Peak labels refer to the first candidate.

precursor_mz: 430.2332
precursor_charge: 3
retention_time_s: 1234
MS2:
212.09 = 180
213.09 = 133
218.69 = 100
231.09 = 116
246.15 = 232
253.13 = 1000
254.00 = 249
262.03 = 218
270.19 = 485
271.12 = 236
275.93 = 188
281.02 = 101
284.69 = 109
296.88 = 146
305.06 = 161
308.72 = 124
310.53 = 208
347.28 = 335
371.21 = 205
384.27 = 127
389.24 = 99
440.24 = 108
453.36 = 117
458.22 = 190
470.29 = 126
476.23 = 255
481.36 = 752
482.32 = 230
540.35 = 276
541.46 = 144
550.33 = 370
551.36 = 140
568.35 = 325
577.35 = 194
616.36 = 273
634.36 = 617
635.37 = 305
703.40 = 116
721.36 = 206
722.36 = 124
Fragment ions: y2 at 246.15, y3 at 347.28, y4 at 476.23, y5 at 577.35, y6 at 634.36, y7 at 721.36, b2 at 270.19, b4 at 481.36, b5 at 568.35, b5++ at 284.69, b2-NH3 at 253.13, b5-H2O at 550.33, a5 at 540.35, b4 M+1 at 482.32, y6 M+1 at 635.37, y7 M+1 at 722.36
Hits:
#1 LRPNSSGTETVK (99%)
PTMs: none | Chemical formula: C53H93N17O20 | Intensity explained: 60% | Protein match: MA3 DOMAIN-CONTAINING TRANSLATION REGULATORY FACTOR 3 (MRF3, Q8W4Q4) | Location: 537-548 | Taxon: Arabidopsis thaliana | Neutral mass: 1287.678 Da | Stretches of unproven order: L1-R2, P3-N4, V11-K12

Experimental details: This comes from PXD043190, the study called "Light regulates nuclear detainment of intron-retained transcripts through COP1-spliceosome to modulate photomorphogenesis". This sample is of Arabidopsis thaliana origin. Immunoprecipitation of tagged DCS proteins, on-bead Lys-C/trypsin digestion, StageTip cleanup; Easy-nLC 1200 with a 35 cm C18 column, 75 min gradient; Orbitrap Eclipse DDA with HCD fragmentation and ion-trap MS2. Sample conditions: genotype: DCS6 overexpression (YFP tag); treatment: immunoprecipitation bait DCS6 (YFP tag). enzyme=trypsin. Peptides were fragmented with HCD. Expect fragment mass errors of up to 0.5 m/z.